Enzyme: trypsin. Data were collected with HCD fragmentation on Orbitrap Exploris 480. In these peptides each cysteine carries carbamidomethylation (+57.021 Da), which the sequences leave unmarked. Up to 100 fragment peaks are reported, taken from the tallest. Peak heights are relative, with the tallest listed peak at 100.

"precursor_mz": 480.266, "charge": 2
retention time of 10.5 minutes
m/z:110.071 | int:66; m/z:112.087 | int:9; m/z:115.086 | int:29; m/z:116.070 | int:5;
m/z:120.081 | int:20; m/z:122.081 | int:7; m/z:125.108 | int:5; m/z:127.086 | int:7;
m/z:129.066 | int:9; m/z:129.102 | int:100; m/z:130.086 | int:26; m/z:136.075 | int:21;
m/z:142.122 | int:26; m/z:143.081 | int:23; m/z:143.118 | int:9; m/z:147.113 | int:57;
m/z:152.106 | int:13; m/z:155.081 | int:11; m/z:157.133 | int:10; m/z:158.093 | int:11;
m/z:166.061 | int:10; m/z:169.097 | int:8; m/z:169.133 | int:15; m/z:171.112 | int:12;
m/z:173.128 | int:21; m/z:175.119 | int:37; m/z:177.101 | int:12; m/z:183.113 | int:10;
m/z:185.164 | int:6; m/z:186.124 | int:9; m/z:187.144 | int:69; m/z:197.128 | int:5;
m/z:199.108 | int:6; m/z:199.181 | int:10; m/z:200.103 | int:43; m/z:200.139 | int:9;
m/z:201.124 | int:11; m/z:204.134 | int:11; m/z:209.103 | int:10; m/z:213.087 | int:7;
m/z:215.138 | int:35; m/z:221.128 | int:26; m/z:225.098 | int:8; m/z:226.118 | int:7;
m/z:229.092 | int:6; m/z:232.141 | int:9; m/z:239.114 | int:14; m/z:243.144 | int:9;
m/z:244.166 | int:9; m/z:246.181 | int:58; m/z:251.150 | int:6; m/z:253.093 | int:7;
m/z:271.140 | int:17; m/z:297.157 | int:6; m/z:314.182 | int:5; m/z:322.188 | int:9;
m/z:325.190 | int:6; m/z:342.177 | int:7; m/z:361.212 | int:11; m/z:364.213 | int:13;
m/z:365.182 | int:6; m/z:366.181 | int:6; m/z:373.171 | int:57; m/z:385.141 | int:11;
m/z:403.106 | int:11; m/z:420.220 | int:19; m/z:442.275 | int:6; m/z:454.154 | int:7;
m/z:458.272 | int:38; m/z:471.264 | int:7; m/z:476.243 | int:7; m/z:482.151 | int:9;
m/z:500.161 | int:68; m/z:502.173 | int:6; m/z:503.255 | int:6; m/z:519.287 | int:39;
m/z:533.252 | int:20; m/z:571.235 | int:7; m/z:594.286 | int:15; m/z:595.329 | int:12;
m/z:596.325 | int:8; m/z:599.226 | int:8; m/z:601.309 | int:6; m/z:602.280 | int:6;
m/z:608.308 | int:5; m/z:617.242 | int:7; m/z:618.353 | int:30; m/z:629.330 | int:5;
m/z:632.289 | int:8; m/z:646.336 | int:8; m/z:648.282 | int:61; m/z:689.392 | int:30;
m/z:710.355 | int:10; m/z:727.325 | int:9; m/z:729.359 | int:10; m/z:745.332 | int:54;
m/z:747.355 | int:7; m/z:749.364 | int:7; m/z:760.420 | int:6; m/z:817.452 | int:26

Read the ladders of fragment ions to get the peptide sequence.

Precursor: m/z 480.266; charge: 2+; neutral mass: 958.517 Da.

y-ion series, C-terminus onward, starting at 19.018 (water plus a proton):
y1 175.119: +156.101 = R
y2 232.141: +57.022 = G
y4 420.220: +188.079 = a mass that would fit G + M, or S + T
y5 519.287: +99.067 = V
y6 618.353: +99.066 = V
y7 689.392: +71.039 = A
y? 817.452: +128.060 = a mass that would fit Q, or A + G
Last y ion to MH+: 142.07 = tentatively A + A

In the b series, reading runs from the N-terminus and begins at a proton (1.007):
b2 143.081: +142.074 = tentatively A + A
b3 200.103: +57.022 = G
b4 271.140: +71.037 = A
b5 342.177: +71.037 = A

Sequence with mass gaps: [gap 142.074]GAAVV[gap 188.079]GR.

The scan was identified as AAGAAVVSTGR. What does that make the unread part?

142.074 = AA (calculated 142.074)
188.079 = ST (calculated 188.080)
Total: 958.520 Da calculated, 958.517 Da from the precursor.

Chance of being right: 0.99
Peak identities: b3 = 200.103, y5 = 519.287, y1 = 175.119, y7 = 689.392, y6 = 618.353, a2 = 115.086, y9 = 817.452, b2 = 143.081, y4 = 420.220, b4 = 271.140, y1-NH3 = 158.093, Imm-R-NH3 = 112.087, y2 = 232.141, a4 = 243.144, b5 = 342.177, precursor-H2O 2+ = 471.264, a5 = 314.182